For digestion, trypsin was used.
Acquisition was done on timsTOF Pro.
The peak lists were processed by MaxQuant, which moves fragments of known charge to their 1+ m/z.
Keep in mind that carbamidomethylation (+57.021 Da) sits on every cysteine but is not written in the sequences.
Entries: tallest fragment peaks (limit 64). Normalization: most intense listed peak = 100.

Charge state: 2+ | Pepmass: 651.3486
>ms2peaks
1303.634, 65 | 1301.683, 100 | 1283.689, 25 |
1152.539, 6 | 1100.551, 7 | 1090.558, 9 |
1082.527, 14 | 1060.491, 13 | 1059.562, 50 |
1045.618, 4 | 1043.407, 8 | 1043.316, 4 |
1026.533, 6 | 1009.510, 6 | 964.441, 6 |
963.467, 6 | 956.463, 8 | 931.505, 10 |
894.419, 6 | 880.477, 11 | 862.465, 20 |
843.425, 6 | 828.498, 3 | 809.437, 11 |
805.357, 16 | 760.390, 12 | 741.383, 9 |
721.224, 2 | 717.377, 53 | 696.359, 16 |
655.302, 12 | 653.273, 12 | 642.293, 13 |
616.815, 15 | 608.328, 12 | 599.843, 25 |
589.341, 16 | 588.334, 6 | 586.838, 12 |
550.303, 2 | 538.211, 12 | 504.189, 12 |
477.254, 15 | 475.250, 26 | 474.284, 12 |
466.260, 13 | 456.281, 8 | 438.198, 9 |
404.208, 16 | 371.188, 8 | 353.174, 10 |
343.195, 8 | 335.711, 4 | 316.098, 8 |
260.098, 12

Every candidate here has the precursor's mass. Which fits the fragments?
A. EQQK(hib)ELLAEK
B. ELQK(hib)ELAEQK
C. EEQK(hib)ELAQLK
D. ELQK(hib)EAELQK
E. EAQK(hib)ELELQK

The peptide is ELQK(hib)ELAEQK (B). Compare the matched b and y ions: 2 for A, 9 for B, 2 for C, 7 for D and 1 for E.

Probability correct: 0.90
Explained peaks:
y3	404.21
y4	475.25
y5	588.33
y6	717.38
y7	931.51
y7^2	466.26
y8	1059.56
y9^2	586.84
b3	371.19
b5-H2O	696.36
b6-H2O	809.44
b7-H2O	880.48
b8-H2O	1009.51
a3	343.20
parent	1301.68
int LQK(hib)	456.28